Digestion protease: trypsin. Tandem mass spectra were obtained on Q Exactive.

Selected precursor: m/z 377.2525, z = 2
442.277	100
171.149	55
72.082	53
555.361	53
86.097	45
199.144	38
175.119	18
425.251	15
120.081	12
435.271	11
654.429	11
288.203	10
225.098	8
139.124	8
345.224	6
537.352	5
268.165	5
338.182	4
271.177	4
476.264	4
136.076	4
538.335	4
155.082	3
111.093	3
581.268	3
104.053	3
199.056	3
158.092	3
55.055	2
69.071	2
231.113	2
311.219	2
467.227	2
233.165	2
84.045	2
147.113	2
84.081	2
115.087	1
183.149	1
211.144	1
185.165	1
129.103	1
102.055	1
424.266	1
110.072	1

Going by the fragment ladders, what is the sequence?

Precursor m/z 377.2525 at 2+ works out to 752.490 Da neutral mass.

y series, C-terminal end first, starting from the mass of water plus a proton (19.018):
y1 175.119: +156.101 = R
y2 288.203: +113.084 = L/I
y3 345.224: +57.021 = G
y4 442.277: +97.053 = P
y5 555.361: +113.084 = L/I
y6 654.429: +99.068 = V
The last y ion falls 99.07 short of MH+, which corresponds to V

The sequence assigned to this spectrum is VVLPGIR, and its computed mass is 752.491 Da. Caveat: nothing in these steps tells L from I.

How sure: very strong, 99%
Assignments: V immonium at 72.082 | L/I immonium at 86.097 | internal PG at 155.082 | y1-NH3 at 158.092 | a2 at 171.149 | y1 at 175.119 | internal LP-CO at 183.149 | b2 at 199.144 | internal LP at 211.144 | internal LPG at 268.165 | y2-NH3 at 271.177 | y2 at 288.203 | y3 at 345.224 | y4-H2O at 424.266 | y4-NH3 at 425.251 | y4 at 442.277 | y5-NH3 at 538.335 | y5 at 555.361 | y6 at 654.429